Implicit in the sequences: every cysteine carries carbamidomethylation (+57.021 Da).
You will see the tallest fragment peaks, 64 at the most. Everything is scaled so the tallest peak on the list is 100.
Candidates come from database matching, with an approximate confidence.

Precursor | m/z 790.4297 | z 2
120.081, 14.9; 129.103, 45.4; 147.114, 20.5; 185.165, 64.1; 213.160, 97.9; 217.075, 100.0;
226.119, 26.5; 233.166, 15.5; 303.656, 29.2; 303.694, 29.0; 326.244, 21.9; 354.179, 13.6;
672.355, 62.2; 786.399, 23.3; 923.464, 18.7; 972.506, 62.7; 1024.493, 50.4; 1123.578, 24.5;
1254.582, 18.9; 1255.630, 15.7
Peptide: LVIMVTHNPDLAEK, secure
Mods: none; Elemental formula: C70H118N18O21S; Calculated monoisotopic mass: 1578.8440 Da; Precursor mass error: +0.6 ppm; Share of listed intensity explained: 57%; Neutral mass: 1578.845 Da
Marked peaks: 213.160: b(2)+, 185.165: a(2)+, 672.355: y(6)+, 1024.493: y(9)+, 129.103: y(1)-H2O+, 1123.578: y(10)+, 786.399: y(7)+, 326.244: b(3)+, 147.114: y(1)+, 923.464: y(8)+

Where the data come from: Organism: Streptococcus mutans serotype C. Recorded for this sample: material: cytoplasmic membrane; medium: Terleckyj defined medium; genotype: wild type. Digestion was done with trypsin. Data were collected on Q Exactive HF.